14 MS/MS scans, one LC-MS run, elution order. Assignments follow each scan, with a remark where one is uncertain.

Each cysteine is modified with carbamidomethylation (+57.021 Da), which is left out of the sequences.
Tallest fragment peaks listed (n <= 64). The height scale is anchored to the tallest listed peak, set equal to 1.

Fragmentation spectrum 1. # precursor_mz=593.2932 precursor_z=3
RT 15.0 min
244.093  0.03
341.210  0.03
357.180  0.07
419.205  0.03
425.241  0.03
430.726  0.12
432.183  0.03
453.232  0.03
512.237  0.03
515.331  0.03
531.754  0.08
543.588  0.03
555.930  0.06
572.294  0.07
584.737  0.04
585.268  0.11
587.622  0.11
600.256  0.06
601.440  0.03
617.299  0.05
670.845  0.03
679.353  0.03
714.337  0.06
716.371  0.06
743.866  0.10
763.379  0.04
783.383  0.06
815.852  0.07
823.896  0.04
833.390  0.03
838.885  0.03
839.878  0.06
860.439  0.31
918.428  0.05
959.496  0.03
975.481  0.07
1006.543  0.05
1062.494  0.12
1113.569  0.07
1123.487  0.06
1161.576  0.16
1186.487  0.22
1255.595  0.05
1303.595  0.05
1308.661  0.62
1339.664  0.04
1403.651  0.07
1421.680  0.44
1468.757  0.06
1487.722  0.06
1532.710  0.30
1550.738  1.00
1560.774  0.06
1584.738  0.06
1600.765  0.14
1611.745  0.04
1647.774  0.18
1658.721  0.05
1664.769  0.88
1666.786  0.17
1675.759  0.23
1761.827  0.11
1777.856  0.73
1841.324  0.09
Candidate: LNELM(+15.99)VSDPEKEETK
Posterior probability: 99%
Mods: oxidation on M5
Monoisotopic mass: 1776.8451 Da
Marked peaks:
244.093,internal-NE
357.180,b3
430.726,y7(2+)
453.232,b4-17
531.754,y9(2+)
572.294,y10-18(2+)
587.622,precursor-17(3+)
617.299,b5
714.337,internal-PEKEET
716.371,b6
763.379,y6
823.896,y14-18(2+)
860.439,y7
918.428,b8
975.481,y8
1062.494,y9
1161.576,y10
1255.595,b11-17
1403.651,y12-18
1421.680,y12
1532.710,y13-18
1550.738,y13
1647.774,y14-17
1664.769,y14
1777.856,precursor

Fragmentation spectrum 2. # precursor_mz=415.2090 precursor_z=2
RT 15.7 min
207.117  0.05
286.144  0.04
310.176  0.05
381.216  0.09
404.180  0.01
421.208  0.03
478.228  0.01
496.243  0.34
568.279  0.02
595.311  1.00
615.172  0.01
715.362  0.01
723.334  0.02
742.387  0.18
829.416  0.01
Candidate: SFVDAYK
Posterior probability: 99%
Mods: none
Monoisotopic mass: 828.4018 Da
Marked peaks:
207.117,a2
286.144,internal-VDA
310.176,y2
381.216,y3
478.228,y4-18
496.243,y4
595.311,y5
742.387,y6
829.416,precursor

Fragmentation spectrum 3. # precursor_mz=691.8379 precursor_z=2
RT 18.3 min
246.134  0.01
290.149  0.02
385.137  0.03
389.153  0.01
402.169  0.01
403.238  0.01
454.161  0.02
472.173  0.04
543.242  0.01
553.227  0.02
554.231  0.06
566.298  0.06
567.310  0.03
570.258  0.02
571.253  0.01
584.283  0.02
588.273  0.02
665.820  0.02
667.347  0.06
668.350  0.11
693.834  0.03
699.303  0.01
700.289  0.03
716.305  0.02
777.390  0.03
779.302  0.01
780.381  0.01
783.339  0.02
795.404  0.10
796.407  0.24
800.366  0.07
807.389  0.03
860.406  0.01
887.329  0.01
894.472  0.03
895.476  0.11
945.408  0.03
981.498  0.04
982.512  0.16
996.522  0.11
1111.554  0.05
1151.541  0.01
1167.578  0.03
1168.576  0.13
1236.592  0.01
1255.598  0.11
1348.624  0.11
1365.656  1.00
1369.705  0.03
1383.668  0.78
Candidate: QSGESVQTYLDR
Posterior probability: 90%
Mods: none
Monoisotopic mass: 1381.6474 Da
Marked peaks:
290.149,y2
385.137,b4-17
402.169,b4
403.238,y3
472.173,b5-17
566.298,y4
570.258,b6-18
584.283,y10(2+)
588.273,b6
667.347,y5
699.303,b7-17
777.390,y6-18
795.404,y6
894.472,y7
981.498,y8
1167.578,y10
1236.592,y11-18

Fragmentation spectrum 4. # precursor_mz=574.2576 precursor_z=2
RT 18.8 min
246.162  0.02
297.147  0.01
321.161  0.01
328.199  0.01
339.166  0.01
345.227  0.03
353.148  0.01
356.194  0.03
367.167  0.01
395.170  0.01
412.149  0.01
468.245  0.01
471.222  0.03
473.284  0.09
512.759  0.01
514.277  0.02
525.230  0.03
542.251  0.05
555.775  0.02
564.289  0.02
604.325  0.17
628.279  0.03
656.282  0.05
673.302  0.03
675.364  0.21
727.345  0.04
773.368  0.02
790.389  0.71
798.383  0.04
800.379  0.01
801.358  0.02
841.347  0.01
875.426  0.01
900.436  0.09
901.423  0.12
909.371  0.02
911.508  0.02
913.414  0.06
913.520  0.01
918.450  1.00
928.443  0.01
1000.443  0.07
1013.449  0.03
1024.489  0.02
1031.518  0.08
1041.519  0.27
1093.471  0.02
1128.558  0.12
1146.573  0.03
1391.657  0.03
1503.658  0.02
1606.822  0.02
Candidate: FSDAVCFSSK
Posterior probability: 90%
Mods: only the fixed ones
Monoisotopic mass: 1146.5016 Da
Marked peaks:
468.245,y4
628.279,y5
727.345,y6
798.383,y7
913.414,y8
1000.443,y9
Probable second peptide in the scan: NLQDAMQVAR, 2+, precursor 573.29. Ions: y3 345.227, b3 356.194, b4 471.222, y4 473.284, y5 604.325, b6 673.302, y6 675.364, y7 790.389, b7 801.358, y8 918.450

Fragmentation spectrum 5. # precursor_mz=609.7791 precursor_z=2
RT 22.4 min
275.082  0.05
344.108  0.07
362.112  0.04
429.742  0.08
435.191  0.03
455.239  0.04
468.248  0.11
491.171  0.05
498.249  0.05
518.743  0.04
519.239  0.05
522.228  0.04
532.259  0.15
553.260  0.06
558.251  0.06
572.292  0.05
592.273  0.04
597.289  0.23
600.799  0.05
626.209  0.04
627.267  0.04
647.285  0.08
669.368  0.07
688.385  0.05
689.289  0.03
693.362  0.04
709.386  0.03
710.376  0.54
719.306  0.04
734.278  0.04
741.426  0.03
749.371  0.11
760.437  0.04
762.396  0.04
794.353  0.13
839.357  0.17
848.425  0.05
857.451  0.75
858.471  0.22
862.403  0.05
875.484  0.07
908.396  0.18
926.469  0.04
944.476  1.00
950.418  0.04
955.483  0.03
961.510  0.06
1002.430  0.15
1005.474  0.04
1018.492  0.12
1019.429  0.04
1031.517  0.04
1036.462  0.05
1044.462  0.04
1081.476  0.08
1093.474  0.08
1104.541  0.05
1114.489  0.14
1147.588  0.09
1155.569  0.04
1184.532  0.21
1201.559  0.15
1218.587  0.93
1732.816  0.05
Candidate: NCSFLEAYSK
Posterior probability: 99%
Mods: only the fixed ones
Monoisotopic mass: 1217.5387 Da
Marked peaks:
275.082,b2
344.108,b3-18
362.112,b3
468.248,y4
491.171,b4-18
597.289,y5
710.376,y6
734.278,b6-17
857.451,y7
926.469,y8-18
944.476,y8

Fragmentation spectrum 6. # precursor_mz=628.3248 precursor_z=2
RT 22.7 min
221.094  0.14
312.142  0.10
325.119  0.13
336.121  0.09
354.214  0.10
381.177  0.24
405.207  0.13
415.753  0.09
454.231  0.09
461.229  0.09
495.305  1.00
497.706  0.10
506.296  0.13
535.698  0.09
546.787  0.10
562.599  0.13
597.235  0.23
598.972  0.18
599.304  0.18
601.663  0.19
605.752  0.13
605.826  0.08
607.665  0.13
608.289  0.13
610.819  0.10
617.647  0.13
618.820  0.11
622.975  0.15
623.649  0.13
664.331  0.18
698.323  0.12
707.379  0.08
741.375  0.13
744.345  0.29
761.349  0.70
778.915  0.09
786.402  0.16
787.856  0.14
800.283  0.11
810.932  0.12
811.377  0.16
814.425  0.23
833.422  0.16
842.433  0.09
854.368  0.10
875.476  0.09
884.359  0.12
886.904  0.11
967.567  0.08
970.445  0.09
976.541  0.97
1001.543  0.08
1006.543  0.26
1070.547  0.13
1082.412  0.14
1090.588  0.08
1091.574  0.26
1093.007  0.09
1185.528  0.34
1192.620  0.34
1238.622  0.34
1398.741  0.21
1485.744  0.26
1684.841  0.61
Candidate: RLPQPPEGTNF
Posterior probability: 60%
Runners-up: none of these, 40%
Marked peaks:
381.177,y3
495.305,b4
761.349,y7
875.476,b8

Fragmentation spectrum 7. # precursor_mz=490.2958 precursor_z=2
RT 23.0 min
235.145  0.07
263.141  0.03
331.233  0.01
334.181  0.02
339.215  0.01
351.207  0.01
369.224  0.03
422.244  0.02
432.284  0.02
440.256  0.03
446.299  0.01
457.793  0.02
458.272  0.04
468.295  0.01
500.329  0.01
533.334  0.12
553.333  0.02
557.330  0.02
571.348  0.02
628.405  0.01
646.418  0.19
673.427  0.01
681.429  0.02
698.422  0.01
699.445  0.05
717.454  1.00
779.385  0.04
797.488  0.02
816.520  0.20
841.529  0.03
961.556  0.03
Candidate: YVALTTALK
Posterior probability: 99%
Mods: none
Monoisotopic mass: 978.5750 Da
Marked peaks:
235.145,a2
263.141,b2
331.233,y3
334.181,b3
432.284,y4
533.334,y5
628.405,y6-18
646.418,y6
699.445,y7-18
717.454,y7
816.520,y8

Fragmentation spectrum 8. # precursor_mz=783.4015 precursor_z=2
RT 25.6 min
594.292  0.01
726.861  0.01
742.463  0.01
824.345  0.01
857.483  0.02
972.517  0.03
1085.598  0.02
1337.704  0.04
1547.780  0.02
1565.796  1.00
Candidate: IDDHLDDAQAIIAR
Posterior probability: 90%
Mods: none
Monoisotopic mass: 1564.7845 Da
Protein match: Vesicle transport through interaction with t-SNAREs 1A (AM587_10003074, W2FXH8)
Residues: 121-134
Marked peaks:
594.292,b5
726.861,y13(2+)
742.463,y7
824.345,b7
857.483,y8
972.517,y9
1085.598,y10
1337.704,y12
1565.796,precursor

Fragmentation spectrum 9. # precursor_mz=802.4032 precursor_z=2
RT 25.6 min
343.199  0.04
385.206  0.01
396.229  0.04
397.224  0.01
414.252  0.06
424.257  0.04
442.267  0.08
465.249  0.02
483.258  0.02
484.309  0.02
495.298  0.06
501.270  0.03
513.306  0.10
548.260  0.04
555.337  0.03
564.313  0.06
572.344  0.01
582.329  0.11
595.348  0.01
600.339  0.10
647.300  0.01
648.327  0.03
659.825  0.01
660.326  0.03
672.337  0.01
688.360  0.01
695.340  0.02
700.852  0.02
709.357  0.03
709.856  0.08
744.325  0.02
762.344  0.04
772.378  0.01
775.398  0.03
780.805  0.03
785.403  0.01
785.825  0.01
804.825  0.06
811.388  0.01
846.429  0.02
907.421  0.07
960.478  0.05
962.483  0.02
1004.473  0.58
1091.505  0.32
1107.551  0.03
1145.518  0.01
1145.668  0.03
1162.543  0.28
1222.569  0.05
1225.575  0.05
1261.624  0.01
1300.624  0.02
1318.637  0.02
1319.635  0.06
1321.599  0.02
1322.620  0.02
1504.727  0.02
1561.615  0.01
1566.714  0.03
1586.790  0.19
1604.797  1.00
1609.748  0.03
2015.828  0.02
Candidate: VSVGVASPPDFGSAGEK
Posterior probability: 99%
Mods: none
Monoisotopic mass: 1602.7890 Da
Marked peaks:
343.199,b4
424.257,b5-18
442.267,b5
495.298,b6-18
513.306,b6
572.344,a7
582.329,b7-18
600.339,b7
659.825,y14(2+)
695.340,y7
709.357,y15(2+)
907.421,y9
1004.473,y10
1091.505,y11
1145.518,y12-17
1162.543,y12
1261.624,y13
1300.624,y14-18
1318.637,y14
1504.727,y16

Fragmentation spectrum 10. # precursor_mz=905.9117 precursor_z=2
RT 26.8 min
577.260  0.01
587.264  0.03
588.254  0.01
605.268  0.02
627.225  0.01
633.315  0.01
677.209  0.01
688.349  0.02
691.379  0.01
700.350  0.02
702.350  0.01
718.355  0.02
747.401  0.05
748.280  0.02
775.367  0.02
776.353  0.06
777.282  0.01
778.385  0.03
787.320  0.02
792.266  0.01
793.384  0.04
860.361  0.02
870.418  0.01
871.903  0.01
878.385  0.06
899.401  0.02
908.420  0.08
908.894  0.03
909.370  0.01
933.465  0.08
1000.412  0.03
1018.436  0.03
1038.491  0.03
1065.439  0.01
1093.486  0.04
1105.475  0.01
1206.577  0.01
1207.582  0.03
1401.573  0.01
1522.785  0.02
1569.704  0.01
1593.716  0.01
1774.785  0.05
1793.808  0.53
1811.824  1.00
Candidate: GTMDSILCGEGSTANVAK
Posterior probability: 90%
Mods: only the fixed ones
Monoisotopic mass: 1809.8237 Da
Marked peaks:
587.264,b6-18
605.268,b6
700.350,b7-18
718.355,b7
747.401,y8
860.361,b8-18
878.385,b8
933.465,y10
1093.486,y11
1206.577,y12
1593.716,b16

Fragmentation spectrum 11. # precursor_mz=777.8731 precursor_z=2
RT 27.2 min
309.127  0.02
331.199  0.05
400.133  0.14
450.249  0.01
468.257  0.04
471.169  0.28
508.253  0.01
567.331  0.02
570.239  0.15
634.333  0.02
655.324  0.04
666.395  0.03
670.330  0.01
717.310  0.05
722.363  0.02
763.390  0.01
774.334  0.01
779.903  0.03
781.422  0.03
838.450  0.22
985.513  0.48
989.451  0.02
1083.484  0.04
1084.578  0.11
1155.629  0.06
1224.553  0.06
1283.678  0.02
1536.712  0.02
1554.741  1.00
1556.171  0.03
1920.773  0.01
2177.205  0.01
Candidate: (-17.03)-QCQAVFGDVVHPSK
Posterior probability: 99%
Mods: cyclisation to pyroglutamate on the N-terminus
Monoisotopic mass: 1553.7297 Da
Marked peaks:
331.199,y3
400.133,b3
450.249,y4-18
468.257,y4
471.169,b4
567.331,y5
570.239,b5
666.395,y6
717.310,b6
722.363,y13(2+)
774.334,b7
781.422,y7
838.450,y8
985.513,y9
1084.578,y10
1155.629,y11
1224.553,b11
1283.678,y12
1554.741,precursor

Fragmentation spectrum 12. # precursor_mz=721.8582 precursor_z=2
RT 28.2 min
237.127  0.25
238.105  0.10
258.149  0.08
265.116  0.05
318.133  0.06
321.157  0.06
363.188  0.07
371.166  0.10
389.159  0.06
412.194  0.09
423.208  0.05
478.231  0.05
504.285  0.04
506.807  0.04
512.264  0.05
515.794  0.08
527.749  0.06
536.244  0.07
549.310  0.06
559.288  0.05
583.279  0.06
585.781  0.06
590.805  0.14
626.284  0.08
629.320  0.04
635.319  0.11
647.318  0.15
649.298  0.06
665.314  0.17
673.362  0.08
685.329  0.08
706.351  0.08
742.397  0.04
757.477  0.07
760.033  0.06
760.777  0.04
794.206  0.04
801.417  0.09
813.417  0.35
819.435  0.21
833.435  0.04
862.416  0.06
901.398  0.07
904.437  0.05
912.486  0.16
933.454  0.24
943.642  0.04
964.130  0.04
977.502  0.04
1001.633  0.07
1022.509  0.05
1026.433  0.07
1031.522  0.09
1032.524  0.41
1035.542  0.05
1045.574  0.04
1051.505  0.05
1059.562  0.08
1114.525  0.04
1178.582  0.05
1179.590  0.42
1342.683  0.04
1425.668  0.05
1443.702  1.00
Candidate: TYFVDGLHFSEK
Posterior probability: 99%
Mods: none
Monoisotopic mass: 1441.6878 Da
Marked peaks:
237.127,a2
258.149,y2-18
265.116,b2
363.188,y3
412.194,b3
626.284,b5
647.318,y5
742.397,y6-18
933.454,b8
1031.522,y9
1178.582,y10

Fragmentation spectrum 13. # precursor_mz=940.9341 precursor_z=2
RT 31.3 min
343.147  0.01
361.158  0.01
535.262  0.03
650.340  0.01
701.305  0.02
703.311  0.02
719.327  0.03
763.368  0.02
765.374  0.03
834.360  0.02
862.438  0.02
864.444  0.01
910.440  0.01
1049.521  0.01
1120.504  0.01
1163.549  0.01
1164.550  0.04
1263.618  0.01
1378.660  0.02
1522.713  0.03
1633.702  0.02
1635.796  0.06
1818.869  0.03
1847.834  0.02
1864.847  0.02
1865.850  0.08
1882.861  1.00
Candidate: CSIGSNVDWVDLSGPM(+15.99)K
Posterior probability: 90%
Mods: oxidation on M16
Monoisotopic mass: 1879.8444 Da
Marked peaks:
343.147,b3-18
361.158,b3
535.262,y5
701.305,b7-17
763.368,y7
862.438,y8
1163.549,y10

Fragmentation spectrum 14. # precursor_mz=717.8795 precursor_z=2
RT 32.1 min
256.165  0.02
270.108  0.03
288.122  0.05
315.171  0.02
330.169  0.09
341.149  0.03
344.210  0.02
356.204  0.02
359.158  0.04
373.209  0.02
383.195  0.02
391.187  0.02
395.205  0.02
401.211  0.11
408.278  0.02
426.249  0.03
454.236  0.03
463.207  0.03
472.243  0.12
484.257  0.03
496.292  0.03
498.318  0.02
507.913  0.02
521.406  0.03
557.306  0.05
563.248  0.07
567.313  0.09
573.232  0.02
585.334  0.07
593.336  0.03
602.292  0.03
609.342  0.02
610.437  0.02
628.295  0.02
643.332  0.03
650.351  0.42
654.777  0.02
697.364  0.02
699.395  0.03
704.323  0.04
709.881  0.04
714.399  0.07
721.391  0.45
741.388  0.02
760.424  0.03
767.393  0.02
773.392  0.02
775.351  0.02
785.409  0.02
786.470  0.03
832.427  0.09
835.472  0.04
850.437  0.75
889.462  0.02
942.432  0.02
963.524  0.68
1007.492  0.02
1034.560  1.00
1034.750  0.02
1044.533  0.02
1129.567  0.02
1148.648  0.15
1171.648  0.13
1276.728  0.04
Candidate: ASELAIEAGADFIK
Posterior probability: 99%
Mods: none
Monoisotopic mass: 1433.7402 Da
Marked peaks:
270.108,b3-18
288.122,b3
330.169,internal-SEL
373.209,a4
383.195,b4-18
401.211,b4
454.236,b5-18
472.243,b5
567.313,b6-18
585.334,b6
593.336,y5
650.351,y6
721.391,y7
767.393,b8-18
785.409,b8
832.427,y8-18
850.437,y8
963.524,y9
1034.560,y10

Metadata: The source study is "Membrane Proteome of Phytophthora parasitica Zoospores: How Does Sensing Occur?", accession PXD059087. Source species: Phytophthora nicotianae. Sample conditions: material: zoospore flagella membrane fraction; time: zoospore stage; medium: V8 liquid medium, then 2% water agar for 7 days, zoospores released in water; extract: membrane-enriched (Mem-PER), SDS-PAGE gel band in-gel tryptic digest. Enzyme used for proteolysis: trypsin. The instrument was timsTOF Pro.